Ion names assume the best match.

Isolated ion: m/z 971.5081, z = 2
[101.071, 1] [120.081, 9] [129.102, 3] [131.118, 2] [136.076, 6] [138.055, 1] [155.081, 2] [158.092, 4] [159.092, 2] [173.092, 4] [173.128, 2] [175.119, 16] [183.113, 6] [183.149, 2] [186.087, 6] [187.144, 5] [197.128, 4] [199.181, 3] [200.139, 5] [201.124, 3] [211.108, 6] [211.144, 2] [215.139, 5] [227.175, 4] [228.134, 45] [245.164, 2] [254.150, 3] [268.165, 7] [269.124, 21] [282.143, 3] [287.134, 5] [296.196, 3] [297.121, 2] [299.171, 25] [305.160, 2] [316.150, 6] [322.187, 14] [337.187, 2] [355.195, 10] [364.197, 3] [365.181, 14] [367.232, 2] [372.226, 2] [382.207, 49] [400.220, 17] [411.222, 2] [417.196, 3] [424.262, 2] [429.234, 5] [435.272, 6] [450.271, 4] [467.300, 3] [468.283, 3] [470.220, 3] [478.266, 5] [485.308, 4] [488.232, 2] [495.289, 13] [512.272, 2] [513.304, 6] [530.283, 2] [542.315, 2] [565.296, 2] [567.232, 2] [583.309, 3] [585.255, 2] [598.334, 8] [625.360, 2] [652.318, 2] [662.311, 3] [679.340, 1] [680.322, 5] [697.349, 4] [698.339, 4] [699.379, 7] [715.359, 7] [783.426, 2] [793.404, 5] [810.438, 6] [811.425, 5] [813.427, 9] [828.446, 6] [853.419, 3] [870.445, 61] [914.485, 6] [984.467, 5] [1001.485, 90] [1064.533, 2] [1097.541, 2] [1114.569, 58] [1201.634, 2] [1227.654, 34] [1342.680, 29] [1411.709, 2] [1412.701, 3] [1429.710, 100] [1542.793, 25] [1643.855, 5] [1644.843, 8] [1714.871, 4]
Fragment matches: {"y1 +R": 175.119, "y2 +F": 322.187, "y3 +I": 435.272, "y4 +Y": 598.334, "y5 +T": 699.379, "y6 +N": 813.427, "y7 +G": 870.445, "y8 +M": 1001.485, "y9 +I": 1114.569, "y10 +L": 1227.654, "y11 +D": 1342.680, "y12 +S": 1429.710, "y13 +I": 1542.793, "y14 +T": 1643.855, "y15 +A": 1714.871, "b2 +LN": 228.134, "b3 +A": 299.171, "b4 +T": 400.220, "b5 +I": 513.304, "b7 +SD": 715.359, "b8 +L": 828.446, "y1-NH3": 158.092, "y2-NH3": 305.160, "y7-NH3": 853.419, "y8-NH3": 984.467, "y9-NH3": 1097.541, "y12-H2O": 1411.709, "b2-NH3": 211.108, "b3-NH3": 282.143, "b4-H2O": 382.207, "b5-H2O": 495.289, "b6-NH3": 583.309, "b7-H2O": 697.349, "b7-NH3": 698.339, "b8-H2O": 810.438, "b8-NH3": 811.425, "a2": 200.139, "a4": 372.226, "a5": 485.308, "internal AT-H2O": 155.081, "internal AT": 173.092, "internal IS-CO": 173.128, "internal IS-H2O": 183.113, "internal NA": 186.087, "internal TI-CO": 187.144, "internal TI-H2O": 197.128, "internal LI-CO": 199.181, "internal IS": 201.124, "internal TI": 215.139, "internal LI": 227.175, "internal NAT-H2O": 269.124, "internal NAT": 287.134, "internal ISD": 316.150, "internal TISD": 417.196, "internal ISDL": 429.234, "immonium F": 120.081, "immonium Y": 136.076, "y12-H2O isotope": 1412.701}
Best hit: LNATISDLIMGNTYIFR 99%
Monoisotopic mass: 1941.0030 Da
Share of listed intensity explained: 86%
Cleavages seen: 15 of 16
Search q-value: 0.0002
Source protein: Myosin-binding protein H (mybphb, A6H8Q3)
Position in protein: 370-386

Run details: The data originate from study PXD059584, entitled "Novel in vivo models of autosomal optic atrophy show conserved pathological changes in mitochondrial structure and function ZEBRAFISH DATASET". Species of origin: Danio rerio. Digested with trypsin. Instrument | Q Exactive. Peaks come from MaxQuant's processed lists, in which most multiply charged fragments are given as 1+.